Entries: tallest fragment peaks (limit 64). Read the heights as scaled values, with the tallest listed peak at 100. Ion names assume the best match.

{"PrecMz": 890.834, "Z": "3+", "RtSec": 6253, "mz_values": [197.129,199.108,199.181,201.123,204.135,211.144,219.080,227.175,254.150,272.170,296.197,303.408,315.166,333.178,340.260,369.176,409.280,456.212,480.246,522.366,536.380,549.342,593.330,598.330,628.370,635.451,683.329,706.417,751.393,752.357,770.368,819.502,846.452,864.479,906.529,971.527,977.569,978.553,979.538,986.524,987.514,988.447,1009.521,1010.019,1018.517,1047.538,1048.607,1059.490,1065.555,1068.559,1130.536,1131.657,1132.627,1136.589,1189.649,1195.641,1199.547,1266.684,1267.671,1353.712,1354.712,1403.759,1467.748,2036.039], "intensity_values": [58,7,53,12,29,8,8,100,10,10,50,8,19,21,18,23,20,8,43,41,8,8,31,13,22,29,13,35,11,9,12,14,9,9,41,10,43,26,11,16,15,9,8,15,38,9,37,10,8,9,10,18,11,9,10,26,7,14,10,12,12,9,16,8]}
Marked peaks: 197.129: internal PV, 199.181: a2, 201.123: internal SL, 204.135: y2, 211.144: internal IP, 219.080: internal AM(+15.99), 227.175: b2, 254.150: internal VPG, 296.197: internal PVV, 315.166: y3-H2O, 333.178: y3, 340.260: b3, 369.176: internal PGVD, 409.280: internal IPVV, 456.212: internal PGVDS, 480.246: y4, 536.380: b5, 549.342: internal PVVPGV, 593.330: y5, 598.330: y11^2+, 635.451: b6, 706.417: y6, 819.502: y7, 906.529: y8, 977.569: y9, 986.524: y20-CH4SO^2+, 1009.521: y20-H2O^2+, 1010.019: y20-NH3^2+, 1018.517: y20^2+, 1048.607: y10, 1195.641: y11, 1266.684: y12, 1353.712: y13, 1354.712: y13 13C, 1403.759: y14-CH4SO, 1467.748: y14, 2036.039: y20
Interpretation: LLIPVVPGVDSLNSAM(+15.99)AASILLFEGK
Certainty: 99%
PTMs: oxidation on M16 | Elemental formula: C122H204N28O36S | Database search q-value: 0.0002 | Taxon: Homo sapiens | Neutral mass: 2669.480 Da | Residues the ladder does not order: P4-V5, P7-L12, G25-K26

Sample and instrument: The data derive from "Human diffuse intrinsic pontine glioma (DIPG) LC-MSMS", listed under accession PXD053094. Organism of origin: Homo sapiens. The study examines how H3.3K27M oncohistones drive CREB5/ID1 expression to sustain stem-like states in diffuse intrinsic pontine glioma cells, and how CREB5 cooperates with BRG1. Flag-tag immunoprecipitation coupled with mass spectrometry was used to identify interaction partners of a Flag-tagged bait, compared with an empty-vector control. The sample: material: anti-Flag immunoprecipitate from whole-cell lysate; extract: Flag affinity pull-down, SDS-PAGE gel bands. Proteins were digested with trypsin. Measured on Q Exactive HF (HCD).